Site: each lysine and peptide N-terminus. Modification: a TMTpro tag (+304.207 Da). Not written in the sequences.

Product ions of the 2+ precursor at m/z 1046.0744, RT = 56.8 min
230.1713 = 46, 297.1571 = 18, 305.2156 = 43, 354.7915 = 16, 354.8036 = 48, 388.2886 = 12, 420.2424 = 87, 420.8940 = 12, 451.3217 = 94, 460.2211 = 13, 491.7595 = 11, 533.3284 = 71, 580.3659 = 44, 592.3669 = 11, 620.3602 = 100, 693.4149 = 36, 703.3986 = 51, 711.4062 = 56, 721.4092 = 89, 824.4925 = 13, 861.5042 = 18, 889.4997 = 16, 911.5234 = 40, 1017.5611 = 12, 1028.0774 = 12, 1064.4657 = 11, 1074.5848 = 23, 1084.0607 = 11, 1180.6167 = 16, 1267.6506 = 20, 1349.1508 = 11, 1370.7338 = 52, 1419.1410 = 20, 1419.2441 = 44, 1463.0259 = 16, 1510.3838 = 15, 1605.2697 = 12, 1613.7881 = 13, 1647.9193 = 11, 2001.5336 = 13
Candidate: DLSTPAQYSLMEK (prob. 0.99)
Error: +6.1 ppm
Matched intensity: 73%
Bonds covered: 11 of 12
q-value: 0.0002
Observed mass: 2090.134 Da
Stretches of unproven order: P5-A6
Labelled peaks:
  451.32 y1
  580.37 y2
  711.41 y3
  824.49 y4
  911.52 y5
  1074.58 y6
  1370.73 y9
  420.24 b1
  533.33 b2
  620.36 b3
  721.41 b4
  889.50 b6
  1017.56 b7
  1180.62 b8
  1267.65 b9
  703.40 b4-H2O
  592.37 a3
  693.41 a4
  861.50 a6
  297.16 internal PAQ
  460.22 internal PAQY
  305.22 cleaved tag

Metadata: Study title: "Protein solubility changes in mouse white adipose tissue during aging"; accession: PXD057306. Species sampled: Mus musculus. Recorded for this sample: run type: fraction series; material: white adipose tissue; fraction: basic pH reverse phase fraction 34. The enzyme used for digestion was trypsin. The mass spectrometer used was Q Exactive HF, with HCD as the fragmentation method.